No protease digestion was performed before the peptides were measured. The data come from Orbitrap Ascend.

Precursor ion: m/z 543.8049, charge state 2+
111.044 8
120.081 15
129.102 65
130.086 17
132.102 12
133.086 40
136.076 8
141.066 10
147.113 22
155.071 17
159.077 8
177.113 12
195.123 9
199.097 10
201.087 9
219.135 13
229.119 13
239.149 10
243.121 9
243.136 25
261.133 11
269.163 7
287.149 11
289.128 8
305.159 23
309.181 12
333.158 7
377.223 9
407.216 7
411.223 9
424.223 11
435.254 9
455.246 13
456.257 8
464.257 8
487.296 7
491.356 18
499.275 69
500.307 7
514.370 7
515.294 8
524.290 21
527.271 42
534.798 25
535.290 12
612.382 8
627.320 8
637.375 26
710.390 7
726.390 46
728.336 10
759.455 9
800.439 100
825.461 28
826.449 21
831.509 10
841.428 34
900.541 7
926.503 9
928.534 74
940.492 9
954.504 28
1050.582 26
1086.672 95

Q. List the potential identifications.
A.
  GTKYIFMVK: 99%

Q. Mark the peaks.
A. 147.113 y1; 377.223 y3; 524.290 y4; 637.375 y5; 800.439 y6; 928.534 y7; 515.294 y8^2; 159.077 b2; 710.390 b6; 841.428 b7; 940.492 b8; 129.102 y1-H2O; 130.086 y1-NH3; 456.257 y7-NH3^2; 141.066 b2-H2O; 269.163 b3-H2O; 534.798 prec-H2O^2; 535.290 prec-NH3^2; 424.223 int. YIF; 120.081 F immonium; 136.076 Y immonium

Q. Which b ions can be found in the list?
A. b2, b6, b7 and b8.

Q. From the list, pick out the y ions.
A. y1, y3, y4, y5, y6, y7 and y8.

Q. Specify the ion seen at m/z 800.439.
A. The peak at m/z 800.439 is assigned to y6, which represents the last 6 residues (YIFMVK), charge 1+.